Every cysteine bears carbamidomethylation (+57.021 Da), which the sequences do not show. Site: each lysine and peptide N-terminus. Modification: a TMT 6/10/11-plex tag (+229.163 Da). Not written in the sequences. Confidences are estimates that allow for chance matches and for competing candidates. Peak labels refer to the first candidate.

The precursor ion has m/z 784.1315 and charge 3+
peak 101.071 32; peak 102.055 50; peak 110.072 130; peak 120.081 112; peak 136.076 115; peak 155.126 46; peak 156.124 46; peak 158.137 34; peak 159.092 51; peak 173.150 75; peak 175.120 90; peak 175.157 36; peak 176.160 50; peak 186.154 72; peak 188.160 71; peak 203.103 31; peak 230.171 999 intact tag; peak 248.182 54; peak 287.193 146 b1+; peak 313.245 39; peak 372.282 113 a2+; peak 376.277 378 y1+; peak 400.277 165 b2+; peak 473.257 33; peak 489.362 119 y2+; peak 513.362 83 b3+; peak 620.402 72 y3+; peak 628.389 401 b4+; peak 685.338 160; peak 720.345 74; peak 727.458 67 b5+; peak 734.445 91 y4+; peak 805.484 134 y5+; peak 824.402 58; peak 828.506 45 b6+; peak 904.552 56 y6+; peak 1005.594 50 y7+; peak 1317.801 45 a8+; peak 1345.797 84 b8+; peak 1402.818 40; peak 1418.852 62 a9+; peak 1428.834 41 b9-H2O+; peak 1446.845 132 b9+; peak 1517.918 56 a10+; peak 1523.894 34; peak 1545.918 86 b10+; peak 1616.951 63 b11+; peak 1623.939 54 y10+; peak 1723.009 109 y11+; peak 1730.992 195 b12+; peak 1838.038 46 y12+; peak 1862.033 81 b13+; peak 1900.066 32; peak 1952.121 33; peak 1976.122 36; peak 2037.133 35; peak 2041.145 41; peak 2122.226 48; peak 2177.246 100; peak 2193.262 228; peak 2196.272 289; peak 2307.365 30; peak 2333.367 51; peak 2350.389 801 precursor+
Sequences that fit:
- GLLDVTCKTVANMIK [99%]
Mods: only the fixed ones | Calculated mass: 2349.3732 Da | Matched intensity: 66% | Bonds covered: 13 of 14 | From protein: S-phase kinase-associated protein 1 (SKP1, P63208) | Position in protein: 114-128 | Order not fixed by the main ion series: C7-K8

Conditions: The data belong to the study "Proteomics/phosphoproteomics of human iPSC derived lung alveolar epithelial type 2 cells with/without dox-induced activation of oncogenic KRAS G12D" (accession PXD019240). Sample origin: Homo sapiens. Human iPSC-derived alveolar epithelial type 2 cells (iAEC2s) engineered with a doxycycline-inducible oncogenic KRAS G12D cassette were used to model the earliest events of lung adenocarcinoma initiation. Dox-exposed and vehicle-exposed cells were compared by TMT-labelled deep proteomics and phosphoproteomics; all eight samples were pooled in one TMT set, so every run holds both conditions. Experimental condition: strain: iPSC line with NKX2-1 GFP and SFTPC tdTomato reporters; material: iPSC-derived alveolar epithelial type 2 cells; genotype: doxycycline-inducible KRAS G12D in AAVS1; extract: whole proteome; tmt mix: doxycycline vs vehicle. Peptides were generated by digestion with trypsin. MS used: Q Exactive HF-X. Fragments with a clear isotope pattern were recalculated as singly charged ions.